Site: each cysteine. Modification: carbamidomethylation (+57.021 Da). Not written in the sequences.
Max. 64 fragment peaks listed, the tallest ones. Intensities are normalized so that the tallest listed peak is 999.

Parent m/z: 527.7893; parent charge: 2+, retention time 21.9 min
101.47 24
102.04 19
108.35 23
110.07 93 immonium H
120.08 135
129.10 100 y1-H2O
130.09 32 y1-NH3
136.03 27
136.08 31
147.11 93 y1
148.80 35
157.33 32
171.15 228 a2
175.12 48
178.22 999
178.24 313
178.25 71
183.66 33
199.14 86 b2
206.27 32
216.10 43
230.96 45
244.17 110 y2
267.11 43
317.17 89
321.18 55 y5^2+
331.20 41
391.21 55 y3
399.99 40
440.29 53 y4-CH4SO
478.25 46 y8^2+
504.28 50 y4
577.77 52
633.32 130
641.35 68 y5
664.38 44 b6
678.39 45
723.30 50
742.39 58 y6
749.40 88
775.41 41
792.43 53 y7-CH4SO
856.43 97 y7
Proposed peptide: VVNTHLM[+15.9949]PK (very strong)
Mods: oxidation on M7; Chemical formula: C46H79N13O13S; Calculated mass: 1053.5641 Da; Matched intensity: 34%; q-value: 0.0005; Observed mass: 1053.564 Da; Order taken from the database: none

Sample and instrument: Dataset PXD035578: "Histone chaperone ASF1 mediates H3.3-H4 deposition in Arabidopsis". Sample origin: Arabidopsis thaliana. Sample details: strain: Col-0; method: IP-MS, 140 min gradient, Orbitrap. Enzyme used for proteolysis: trypsin. Fragmented using HCD.